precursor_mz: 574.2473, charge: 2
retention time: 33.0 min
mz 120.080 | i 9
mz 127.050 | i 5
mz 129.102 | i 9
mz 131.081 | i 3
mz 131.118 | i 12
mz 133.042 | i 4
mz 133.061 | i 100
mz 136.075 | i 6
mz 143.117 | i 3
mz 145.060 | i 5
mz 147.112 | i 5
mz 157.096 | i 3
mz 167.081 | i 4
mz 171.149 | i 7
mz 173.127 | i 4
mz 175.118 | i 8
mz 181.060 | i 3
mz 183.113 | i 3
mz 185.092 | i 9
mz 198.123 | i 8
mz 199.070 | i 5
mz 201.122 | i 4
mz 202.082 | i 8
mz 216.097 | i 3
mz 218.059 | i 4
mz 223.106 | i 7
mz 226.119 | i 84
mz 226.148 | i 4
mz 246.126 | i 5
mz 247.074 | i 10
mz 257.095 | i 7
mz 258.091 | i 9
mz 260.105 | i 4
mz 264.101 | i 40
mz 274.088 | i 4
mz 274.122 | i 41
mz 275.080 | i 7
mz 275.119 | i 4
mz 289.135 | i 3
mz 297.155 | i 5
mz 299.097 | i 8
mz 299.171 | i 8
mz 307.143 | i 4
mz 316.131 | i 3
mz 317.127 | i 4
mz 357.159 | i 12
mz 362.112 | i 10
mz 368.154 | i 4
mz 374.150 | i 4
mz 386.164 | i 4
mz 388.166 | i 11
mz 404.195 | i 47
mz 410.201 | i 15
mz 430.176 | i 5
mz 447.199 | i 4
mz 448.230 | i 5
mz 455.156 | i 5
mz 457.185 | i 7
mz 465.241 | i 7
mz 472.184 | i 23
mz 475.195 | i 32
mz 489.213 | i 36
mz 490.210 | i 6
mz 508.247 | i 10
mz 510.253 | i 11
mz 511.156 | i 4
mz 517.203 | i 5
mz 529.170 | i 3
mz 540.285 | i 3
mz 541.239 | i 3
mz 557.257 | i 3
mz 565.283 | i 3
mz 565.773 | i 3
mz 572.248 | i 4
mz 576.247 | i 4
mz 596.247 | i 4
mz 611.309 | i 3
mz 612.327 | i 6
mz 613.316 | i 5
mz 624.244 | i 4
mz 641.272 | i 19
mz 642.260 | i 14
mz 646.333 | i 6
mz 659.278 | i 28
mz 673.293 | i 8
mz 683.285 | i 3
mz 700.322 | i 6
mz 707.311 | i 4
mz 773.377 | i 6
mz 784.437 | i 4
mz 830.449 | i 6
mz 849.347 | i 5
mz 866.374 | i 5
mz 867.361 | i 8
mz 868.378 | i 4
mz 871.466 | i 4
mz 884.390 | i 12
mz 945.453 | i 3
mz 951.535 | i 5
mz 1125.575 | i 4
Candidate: LC[+57.0215]NSPSPQMN, probability 0.99
Mods: carbamidomethylation on C2
Chemical formula: C45H74N14O17S2
Mass error: +0.2 ppm
Explained intensity: 61%
Bond coverage: 7 of 9
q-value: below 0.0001
Protein's organism: Homo sapiens
Specificity: one end was not made by the enzyme
Stretches of unproven order: L1-C2, P7-Q8
Annotated peaks:
y1 133.061
int. PQ 226.119
b2 274.122
y2 264.101
y4 489.213
b4 475.195
b6 659.278
y4-NH3 472.184
b6-H2O 641.272
int. PSPQ 410.201
b6-NH3 642.260
int. PQM 357.159
b8 884.390
b3 388.166
y2-NH3 247.074
int. C[+57.0215]NS 362.112
int. SP 185.092
b8-NH3 867.361
int. PQ-CO 198.123
int. NS 202.082
y6 673.293
int. C[+57.0215]N 275.080
b4-H2O 457.185
b8-H2O 866.374
a2 246.126
b5 572.248
a4 447.199
int. SP-H2O 167.081
y3-H2O 374.150
y5 576.247
immonium C(cam) 133.042
int. QM 260.105
int. NSPS 386.164
int. SP-CO 157.096

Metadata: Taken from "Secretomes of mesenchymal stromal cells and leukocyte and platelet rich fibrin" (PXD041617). The sample under study is from Homo sapiens. The sample: material: L-PRF conditioned medium; extract: conditioned medium, 3 kDa ultrafiltration. The digest was prepared with trypsin. Acquisition details: instrument LTQ Orbitrap Elite, fragmentation HCD.